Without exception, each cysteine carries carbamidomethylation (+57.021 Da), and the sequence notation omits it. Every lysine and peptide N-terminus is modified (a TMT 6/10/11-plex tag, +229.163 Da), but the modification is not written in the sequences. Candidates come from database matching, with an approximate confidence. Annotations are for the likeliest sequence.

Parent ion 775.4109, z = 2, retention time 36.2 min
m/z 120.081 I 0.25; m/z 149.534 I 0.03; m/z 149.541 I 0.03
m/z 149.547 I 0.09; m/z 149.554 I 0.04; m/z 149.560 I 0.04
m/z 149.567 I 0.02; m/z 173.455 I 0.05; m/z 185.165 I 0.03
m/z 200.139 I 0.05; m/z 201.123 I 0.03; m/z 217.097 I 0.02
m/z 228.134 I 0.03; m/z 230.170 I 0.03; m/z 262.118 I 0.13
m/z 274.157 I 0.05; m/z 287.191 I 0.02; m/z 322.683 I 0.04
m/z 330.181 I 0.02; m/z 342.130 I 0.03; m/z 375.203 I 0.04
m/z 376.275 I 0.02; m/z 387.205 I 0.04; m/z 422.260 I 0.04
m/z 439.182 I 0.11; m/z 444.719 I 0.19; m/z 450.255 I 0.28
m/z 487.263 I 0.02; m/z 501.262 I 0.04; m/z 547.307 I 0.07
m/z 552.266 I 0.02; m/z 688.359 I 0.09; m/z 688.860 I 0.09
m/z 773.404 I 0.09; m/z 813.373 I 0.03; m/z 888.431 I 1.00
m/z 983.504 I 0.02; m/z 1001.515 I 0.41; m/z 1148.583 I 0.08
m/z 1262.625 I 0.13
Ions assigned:
- 287.191: b1 +G
- 450.255: b2 +Y
- 547.307: b3 +P
- 773.404: b5 +PE
- 888.431: b6 +D
- 1001.515: b7 +I
- 1148.583: b8 +F
- 1262.625: b9 +N
- 983.504: b7-H2O
- 422.260: a2
- 200.139: int NL-CO
- 228.134: int NL
- 262.118: int FN
- 342.130: int PED
- 375.203: int IFN
- 439.182: int PPED
- 552.266: int PPEDI
- 120.081: F immonium
- 230.170: cleaved tag
Sequence: GYPPEDIFNLVG
Chance of being right: 0.99
Other contenders: n/a
Chemical formula: C70[13C]4H109N14[15N]O21; Bonds covered: 8 of 11; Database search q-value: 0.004; Protein match: N-acetylneuraminate-9-phosphate synthase (NANS, Q9NR45); Position in protein: 321-332; Neutral mass: 1548.807 Da; Cleavage: one end was not made by the enzyme; Order not shown by the fragments: P4-E5, L10-G12

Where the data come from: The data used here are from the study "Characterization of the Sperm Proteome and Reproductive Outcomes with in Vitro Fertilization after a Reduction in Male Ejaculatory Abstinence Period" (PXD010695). The sample material stems from Homo sapiens. Proteins were proteolysed with trypsin. Run on Orbitrap Fusion, fragmented with HCD.